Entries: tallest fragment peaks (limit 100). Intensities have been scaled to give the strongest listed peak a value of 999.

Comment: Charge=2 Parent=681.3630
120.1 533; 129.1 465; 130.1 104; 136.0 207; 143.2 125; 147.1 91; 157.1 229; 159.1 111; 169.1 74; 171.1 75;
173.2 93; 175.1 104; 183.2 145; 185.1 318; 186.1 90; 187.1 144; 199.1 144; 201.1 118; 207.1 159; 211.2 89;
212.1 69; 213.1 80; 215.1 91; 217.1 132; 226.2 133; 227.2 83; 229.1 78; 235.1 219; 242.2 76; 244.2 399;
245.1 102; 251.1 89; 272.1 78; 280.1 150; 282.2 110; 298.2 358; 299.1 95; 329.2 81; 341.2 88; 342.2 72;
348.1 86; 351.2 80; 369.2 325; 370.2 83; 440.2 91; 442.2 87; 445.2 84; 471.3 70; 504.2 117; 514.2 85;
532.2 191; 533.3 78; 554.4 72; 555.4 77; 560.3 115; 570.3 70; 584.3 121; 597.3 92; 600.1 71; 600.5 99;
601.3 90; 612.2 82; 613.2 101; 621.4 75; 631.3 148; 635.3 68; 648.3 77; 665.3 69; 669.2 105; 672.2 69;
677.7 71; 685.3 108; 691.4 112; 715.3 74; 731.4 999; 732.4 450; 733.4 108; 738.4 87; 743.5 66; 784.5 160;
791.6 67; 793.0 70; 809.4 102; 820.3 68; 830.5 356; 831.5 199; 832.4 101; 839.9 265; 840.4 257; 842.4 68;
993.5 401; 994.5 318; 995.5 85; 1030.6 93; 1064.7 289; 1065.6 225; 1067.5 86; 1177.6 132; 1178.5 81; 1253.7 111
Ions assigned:
- y1, 175.1
- y2, 272.1
- y3, 329.2
- y7, 731.4
- y8, 830.5
- y9, 993.5
- y10, 1064.7
- y11, 1177.6
- b2, 185.1
- b3, 298.2
- b4, 369.2
- b5, 532.2
- b6, 631.3
- b3-H2O, 280.1
- b4-H2O, 351.2
- b5-H2O, 514.2
- a4, 341.2
- a5, 504.2
- a2 or y1-H2O, 157.1
- imm(F), 120.1
- imm(Y), 136.0
- b4 M+1, 370.2
- b5 M+1, 533.3
- y7 M+1, 732.4
- y8 M+1, 831.5
- y9 M+1, 994.5
- y10 M+1, 1065.6
- y11 M+1, 1178.5
Possible sequences: {"SPLAYVPFSAGPR": 0.98}
Mods: none
Chemical formula: C64H96N16O17
Theoretical neutral mass: 1360.7139 Da
Mass error: -1.8 ppm
Intensity explained: 46%
Bond coverage: 8 of 12
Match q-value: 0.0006
Species: Homo sapiens
Neutral mass: 1360.711 Da
Residues the ladder does not order: S1-P2, P7-A10

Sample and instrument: organism=Homo sapiens. The sample: material: cervical cytology cells (ThinPrep liquid-based sample); method: Orbitrap Fusion Lumos, DDA. Protease used: trypsin. Expect fragment mass errors of up to 0.5 m/z.